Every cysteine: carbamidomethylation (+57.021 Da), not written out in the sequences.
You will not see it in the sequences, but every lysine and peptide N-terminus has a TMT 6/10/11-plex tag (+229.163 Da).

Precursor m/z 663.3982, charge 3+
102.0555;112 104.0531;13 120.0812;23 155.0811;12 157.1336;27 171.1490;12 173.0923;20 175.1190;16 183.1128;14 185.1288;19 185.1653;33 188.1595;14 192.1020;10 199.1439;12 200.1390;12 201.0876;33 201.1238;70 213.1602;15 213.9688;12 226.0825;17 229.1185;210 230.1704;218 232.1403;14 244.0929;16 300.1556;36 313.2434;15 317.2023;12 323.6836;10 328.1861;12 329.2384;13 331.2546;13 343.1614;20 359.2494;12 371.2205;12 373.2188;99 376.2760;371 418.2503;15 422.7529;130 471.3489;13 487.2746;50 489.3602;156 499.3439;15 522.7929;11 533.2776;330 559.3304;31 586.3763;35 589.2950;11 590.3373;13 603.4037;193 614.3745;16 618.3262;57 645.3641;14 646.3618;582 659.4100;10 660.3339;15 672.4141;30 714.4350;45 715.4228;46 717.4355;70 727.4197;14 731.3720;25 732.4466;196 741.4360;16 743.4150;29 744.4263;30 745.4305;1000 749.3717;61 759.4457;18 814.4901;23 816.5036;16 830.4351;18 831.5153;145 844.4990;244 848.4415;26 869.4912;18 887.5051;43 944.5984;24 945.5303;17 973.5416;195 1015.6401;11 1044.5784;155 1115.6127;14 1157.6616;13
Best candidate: STDLVVEAIVENLK
Confidence in the match: 0.99
PTMs: only the fixed ones; Error: +6.1 ppm; Intensity explained: 82%; Bonds covered: 13 of 13; Protein match: Hydroxyacyl-coenzyme A dehydrogenase, mitochondrial (Hadh, Q61425); Residues: 112-125; Precursor neutral mass: 1987.173 Da; Termini: one end was not made by the enzyme; Residues the ladder does not order: none
Annotation: b5 = 745.43, b4 = 646.36, y1 = 376.28, b3 = 533.28, b6 = 844.50, intact tag = 230.17, internal DL = 229.12, y4 = 732.45, b7 = 973.54, y3 = 603.40, y2 = 489.36, b8 = 1044.58, y5 = 831.52, imm. E = 102.06, internal DL-CO = 201.12, a5 = 717.44, y4-NH3 = 715.42, y4-H2O = 714.44, internal VEA = 300.16, y3-NH3 = 586.38, internal EA = 201.09, internal LV-CO = 185.17, internal AI-CO = 157.13, y6 = 944.60, y5-NH3 = 814.49, internal VEN = 343.16, internal EA-CO = 173.09, internal AI = 185.13, internal EN-H2O = 226.08, internal EN = 244.09, a6 = 816.50, internal LV = 213.16, b2 = 418.25, b5-H2O = 727.42, y2-H2O = 471.35, b9 = 1157.66, y1-NH3 = 359.25, internal DLV = 328.19, b1 = 317.20, internal VV = 199.14, internal VV-CO = 171.15, y7 = 1015.64

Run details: Species: Mus musculus. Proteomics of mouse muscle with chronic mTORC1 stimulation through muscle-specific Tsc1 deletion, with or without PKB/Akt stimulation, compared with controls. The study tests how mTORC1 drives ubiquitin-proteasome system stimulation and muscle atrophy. Sample details: material: skeletal muscle. Cleavage enzyme: trypsin. Spectrometer: Q Exactive HF.